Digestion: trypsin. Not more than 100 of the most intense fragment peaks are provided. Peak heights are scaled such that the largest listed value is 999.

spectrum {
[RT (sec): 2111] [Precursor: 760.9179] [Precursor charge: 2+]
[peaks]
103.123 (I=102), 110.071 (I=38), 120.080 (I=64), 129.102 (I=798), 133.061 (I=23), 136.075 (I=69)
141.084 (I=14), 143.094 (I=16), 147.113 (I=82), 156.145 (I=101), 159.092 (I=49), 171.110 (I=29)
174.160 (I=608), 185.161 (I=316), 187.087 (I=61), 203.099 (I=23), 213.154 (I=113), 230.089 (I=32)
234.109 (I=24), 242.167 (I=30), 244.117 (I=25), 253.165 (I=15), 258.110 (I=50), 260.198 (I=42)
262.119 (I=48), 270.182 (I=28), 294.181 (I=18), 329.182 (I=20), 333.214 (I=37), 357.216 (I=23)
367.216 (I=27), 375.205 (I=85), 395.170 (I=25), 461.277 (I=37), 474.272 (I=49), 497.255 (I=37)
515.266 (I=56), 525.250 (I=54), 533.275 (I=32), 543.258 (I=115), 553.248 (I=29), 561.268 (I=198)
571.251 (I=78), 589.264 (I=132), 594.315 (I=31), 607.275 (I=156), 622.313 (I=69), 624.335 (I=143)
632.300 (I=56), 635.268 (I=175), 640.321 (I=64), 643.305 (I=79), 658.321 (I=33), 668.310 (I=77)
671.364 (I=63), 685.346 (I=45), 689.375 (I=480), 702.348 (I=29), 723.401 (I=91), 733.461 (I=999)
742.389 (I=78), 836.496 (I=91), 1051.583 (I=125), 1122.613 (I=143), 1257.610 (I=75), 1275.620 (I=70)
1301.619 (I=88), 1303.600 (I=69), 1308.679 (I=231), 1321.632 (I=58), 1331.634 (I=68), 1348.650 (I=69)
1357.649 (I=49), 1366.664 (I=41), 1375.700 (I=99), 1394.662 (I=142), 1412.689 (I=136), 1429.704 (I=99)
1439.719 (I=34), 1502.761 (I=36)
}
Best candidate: LVGEASQLVYQSVK
Probability correct: 90%
Could also be: none in contention
Modified residues: none
Elemental formula: C68H113N17O22
Calculated mass: 1519.8246 Da
Bonds covered: 10 of 13
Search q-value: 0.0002
Observed mass: 1519.821 Da
Peptide ends: one end was not made by the enzyme
Residues the ladder does not order: L1-V2, S6-Q7, S12-V13
Ions assigned:
ion	m/z
y1-H2O	129.102
imm. Y	136.075
y1	147.113
b3	270.182
y3	333.214
y4	461.277
y8-NH3++	474.272
y5	624.335
b7	685.346
y6	723.401
y7	836.496
y9	1051.583
y10	1122.613
y12	1308.679